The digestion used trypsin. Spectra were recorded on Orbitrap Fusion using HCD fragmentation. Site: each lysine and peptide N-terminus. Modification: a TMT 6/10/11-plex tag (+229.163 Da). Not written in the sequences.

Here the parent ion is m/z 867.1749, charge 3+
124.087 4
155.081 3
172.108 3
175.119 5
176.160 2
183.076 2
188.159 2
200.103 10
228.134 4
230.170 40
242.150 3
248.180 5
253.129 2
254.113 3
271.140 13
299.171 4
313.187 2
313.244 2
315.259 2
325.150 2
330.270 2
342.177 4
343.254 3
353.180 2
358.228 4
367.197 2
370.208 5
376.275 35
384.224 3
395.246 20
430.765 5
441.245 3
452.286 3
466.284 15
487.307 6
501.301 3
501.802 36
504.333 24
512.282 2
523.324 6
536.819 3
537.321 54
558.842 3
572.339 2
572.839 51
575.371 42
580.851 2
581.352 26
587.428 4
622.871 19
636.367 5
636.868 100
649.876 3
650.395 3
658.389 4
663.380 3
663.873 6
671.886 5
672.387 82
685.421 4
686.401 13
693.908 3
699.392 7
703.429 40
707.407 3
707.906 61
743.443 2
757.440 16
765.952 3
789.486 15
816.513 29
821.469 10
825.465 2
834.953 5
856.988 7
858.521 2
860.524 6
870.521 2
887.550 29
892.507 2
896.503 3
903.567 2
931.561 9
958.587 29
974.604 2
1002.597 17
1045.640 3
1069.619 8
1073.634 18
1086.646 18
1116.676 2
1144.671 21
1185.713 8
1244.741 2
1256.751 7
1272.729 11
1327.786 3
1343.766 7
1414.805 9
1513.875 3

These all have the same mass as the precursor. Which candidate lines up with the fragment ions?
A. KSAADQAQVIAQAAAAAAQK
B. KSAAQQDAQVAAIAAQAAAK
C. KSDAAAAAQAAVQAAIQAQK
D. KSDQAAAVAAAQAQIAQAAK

Choice C (KSDAAAAAQAAVQAAIQAQK).

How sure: 99%
Fragment matches: int. AQ-CO at 172.108, int. AQ at 200.103, int. VQ at 228.134, intact tag at 230.170, int. IQ at 242.150, int. AAQ at 271.140, int. AVQ at 299.171, int. AIQ at 313.187, int. AAAQ at 342.177, int. QAAV at 370.208, y1 at 376.275, int. QAAI at 384.224, b3^2 at 395.246, b4^2 at 430.765, int. IQAQ at 441.245, b5^2 at 466.284, y2-NH3 at 487.307, b6^2 at 501.802, y2 at 504.333, b7^2 at 537.321, b8^2 at 572.839, y3 at 575.371, b1 at 587.428, b9^2 at 636.868, b10-H2O^2 at 663.380, b10-NH3^2 at 663.873, b10^2 at 672.387, y4-H2O at 685.421, y4-NH3 at 686.401, b11-NH3^2 at 699.392, y4 at 703.429, b11^2 at 707.906, b12^2 at 757.440, b3 at 789.486, y5 at 816.513, b13^2 at 821.469, b14^2 at 856.988, b4 at 860.524, y6-NH3 at 870.521, y6 at 887.550, b15^2 at 892.507, a5 at 903.567, b5 at 931.561, y7 at 958.587, a6 at 974.604, b6 at 1002.597, a7 at 1045.640, y8-NH3 at 1069.619, b7 at 1073.634, y8 at 1086.646, a8 at 1116.676, b8 at 1144.671, y9 at 1185.713, a9 at 1244.741, y10 at 1256.751, b9 at 1272.729, y11 at 1327.786, b10 at 1343.766, b11 at 1414.805, b12 at 1513.875